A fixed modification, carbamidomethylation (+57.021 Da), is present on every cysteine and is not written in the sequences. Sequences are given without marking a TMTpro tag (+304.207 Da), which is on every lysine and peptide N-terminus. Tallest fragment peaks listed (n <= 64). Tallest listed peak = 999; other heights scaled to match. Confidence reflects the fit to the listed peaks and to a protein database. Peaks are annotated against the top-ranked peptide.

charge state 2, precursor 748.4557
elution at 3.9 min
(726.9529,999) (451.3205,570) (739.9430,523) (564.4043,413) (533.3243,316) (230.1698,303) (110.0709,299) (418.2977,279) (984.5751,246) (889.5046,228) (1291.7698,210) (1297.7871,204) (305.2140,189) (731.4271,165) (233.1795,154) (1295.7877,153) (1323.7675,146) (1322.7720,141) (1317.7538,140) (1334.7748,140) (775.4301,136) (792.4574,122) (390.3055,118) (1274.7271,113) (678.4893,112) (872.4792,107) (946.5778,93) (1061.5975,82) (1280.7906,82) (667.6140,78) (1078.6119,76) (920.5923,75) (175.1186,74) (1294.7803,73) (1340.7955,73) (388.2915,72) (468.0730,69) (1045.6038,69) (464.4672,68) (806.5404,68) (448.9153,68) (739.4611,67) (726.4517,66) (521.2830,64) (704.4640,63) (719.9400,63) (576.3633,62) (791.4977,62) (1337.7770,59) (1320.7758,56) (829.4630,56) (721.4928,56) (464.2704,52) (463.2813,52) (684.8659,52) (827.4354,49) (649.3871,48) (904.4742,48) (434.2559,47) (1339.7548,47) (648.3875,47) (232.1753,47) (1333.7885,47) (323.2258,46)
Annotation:
451.3205,y1+ +K
564.4043,y2+ +L
721.4928,y3+ +R(+0.98)
1078.6119,y6+ +DNQ
418.2977,b1+ +L
533.3243,b2+ +D
775.4301,b4+ +NQ
1045.6038,b6+ +R(+0.98)L
704.4640,y3-NH3+
946.5778,y5-NH3+
1061.5975,y6-NH3+
390.3055,a1+
739.4611,p-H2O++
739.9430,p-NH3++
305.2140,cleaved tag
Sequence: LDNQR(+0.98)LK (90%)
Calculated mass: 1494.9015 Da | Explained intensity: 34% | Bond coverage: 5 of 6 | Source protein: Importin subunit alpha-3 (KPNA4, O00629) | Position in protein: 7-13

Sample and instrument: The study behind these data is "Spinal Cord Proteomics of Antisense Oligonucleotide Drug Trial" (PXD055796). Sample from Homo sapiens. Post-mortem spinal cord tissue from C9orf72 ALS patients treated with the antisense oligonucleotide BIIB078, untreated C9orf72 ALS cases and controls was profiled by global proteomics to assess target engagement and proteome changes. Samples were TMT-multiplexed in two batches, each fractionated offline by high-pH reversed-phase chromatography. Conditions of this sample: run type: fraction series; material: spinal cord tissue; extract: high-pH reversed-phase peptide fraction; fraction: 87. Digest: trypsin. Fragment spectra were generated by HCD and measured on Orbitrap Astral.